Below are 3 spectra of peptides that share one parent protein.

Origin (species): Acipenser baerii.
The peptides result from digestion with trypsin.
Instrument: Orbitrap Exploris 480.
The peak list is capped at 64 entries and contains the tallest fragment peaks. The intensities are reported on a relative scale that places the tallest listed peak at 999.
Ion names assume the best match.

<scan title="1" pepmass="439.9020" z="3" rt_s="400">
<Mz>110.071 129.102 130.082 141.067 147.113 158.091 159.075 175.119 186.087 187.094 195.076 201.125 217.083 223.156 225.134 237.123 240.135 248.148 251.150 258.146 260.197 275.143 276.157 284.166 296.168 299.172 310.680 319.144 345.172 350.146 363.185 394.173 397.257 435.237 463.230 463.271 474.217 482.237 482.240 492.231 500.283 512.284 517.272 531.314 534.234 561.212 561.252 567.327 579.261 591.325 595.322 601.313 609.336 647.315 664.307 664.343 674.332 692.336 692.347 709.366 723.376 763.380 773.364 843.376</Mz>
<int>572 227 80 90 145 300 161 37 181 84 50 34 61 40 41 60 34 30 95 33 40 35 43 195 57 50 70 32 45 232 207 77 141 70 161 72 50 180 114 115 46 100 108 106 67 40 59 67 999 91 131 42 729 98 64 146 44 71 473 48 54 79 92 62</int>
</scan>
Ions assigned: 147.113 = y1 | 260.197 = y2 | 397.257 = y3 | 512.284 = y4 | 609.336 = y5 | 723.376 = y6 | 482.237 = b4 | 595.322 = b5 | 709.366 = b6 | 129.102 = y1-H2O | 591.325 = y5-H2O | 296.168 = y5-H2O++ | 248.148 = b2-H2O | 692.336 = b6-NH3 | 567.327 = a5 | 350.146 = int PDH | 463.230 = int PDHL | 110.071 = immonium H
Putative peptide: HKTDLNPDHLK
How sure: 0.99
Further peaks fit a co-eluting peptide: NAISESEK, charge 2, m/z 439.22; its peaks: 186.087 = b2 | 276.157 = y2 | 299.172 = b3 | 363.185 = y3 | 492.231 = y4 | 579.261 = y5 | 692.347 = y6 | 763.380 = y7

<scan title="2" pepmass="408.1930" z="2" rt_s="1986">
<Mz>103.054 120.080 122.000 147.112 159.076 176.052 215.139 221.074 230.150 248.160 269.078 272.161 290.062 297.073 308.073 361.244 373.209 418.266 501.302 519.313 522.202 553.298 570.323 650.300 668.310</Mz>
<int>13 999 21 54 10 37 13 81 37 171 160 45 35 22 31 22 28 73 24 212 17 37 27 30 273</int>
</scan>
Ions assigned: 147.112 = y1 | 248.160 = y2 | 361.244 = y3 | 418.266 = y4 | 519.313 = y5 | 668.310 = y6 | 297.073 = b2 | 230.150 = y2-H2O | 501.302 = y5-H2O | 650.300 = y6-H2O | 269.078 = a2 | 159.076 = int TG | 215.139 = int LT | 272.161 = int TGL | 290.062 = int C[+45.9877]TG-H2O | 308.073 = int C[+45.9877]TG | 373.209 = int TGLT | 120.080 = immonium F
Putative peptide: FC[+45.9877]TGLTK
How sure: 0.99

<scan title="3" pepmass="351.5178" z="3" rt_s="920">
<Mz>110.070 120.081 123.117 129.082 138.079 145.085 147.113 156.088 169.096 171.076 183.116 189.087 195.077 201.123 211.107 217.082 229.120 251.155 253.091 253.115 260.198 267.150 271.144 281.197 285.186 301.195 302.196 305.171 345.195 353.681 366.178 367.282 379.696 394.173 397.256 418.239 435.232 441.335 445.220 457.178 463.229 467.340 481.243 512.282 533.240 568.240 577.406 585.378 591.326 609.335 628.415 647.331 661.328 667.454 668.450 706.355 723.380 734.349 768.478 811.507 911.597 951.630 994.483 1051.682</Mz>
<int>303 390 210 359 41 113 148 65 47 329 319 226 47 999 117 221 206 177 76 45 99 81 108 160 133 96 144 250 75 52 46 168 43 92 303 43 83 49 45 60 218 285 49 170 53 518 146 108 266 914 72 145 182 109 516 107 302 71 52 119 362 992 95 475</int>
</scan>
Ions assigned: 147.113 = y1 | 260.198 = y2 | 397.256 = y3 | 512.282 = y4 | 609.335 = y5 | 305.171 = y5++ | 723.380 = y6 | 217.082 = b2 | 591.326 = y5-H2O | 706.355 = y6-NH3 | 353.681 = y6-NH3++ | 189.087 = a2 | 366.178 = int DHL | 463.229 = int PDHL | 110.070 = immonium H
Putative peptide: TDLNPDHLK
How sure: 0.99

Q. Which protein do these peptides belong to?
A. creatine kinase (CKB, A0AAD8CGR3, Acipenser oxyrinchus).

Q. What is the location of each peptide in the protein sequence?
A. HKTDLNPDHLK (106-116), TDLNPDHLK (108-116), FCTGLTK (248-254).

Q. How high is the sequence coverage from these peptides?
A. In residues: 18 of 376, or 5%.